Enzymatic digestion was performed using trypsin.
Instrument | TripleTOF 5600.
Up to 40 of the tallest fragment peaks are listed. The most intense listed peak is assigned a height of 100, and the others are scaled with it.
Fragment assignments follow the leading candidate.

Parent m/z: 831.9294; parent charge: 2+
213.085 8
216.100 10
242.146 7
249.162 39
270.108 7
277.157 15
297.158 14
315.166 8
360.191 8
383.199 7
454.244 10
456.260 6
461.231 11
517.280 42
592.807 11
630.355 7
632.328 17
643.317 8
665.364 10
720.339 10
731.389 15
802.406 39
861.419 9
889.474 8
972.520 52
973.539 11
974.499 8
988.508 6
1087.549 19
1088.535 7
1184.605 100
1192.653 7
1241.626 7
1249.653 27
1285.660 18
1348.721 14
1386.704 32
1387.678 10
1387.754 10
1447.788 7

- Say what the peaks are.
  1184.605 [y11], 972.520 [y9], 517.280 [y4], 802.406 [y7], 249.162 [a2], 1386.704 [y13], 1087.549 [y10], 1285.660 [y12], 277.157 [b2], 731.389 [y6], 461.231 [b4-H2O], 592.807 [y11++], 861.419 [b8], 213.085 [int. PD], 360.191 [b3-H2O], 270.108 [int. PDG]

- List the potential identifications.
  YITTPDGIAVDWVGR (near certain)

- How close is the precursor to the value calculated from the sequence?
  A theoretical m/z of 831.9279 puts the error at +1.8 ppm.

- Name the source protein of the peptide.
  Low-density lipoprotein receptor-related protein 2 (A0A8C7TVG3), residues 4117 to 4131; the same sequence is also encoded elsewhere (other genes: 4).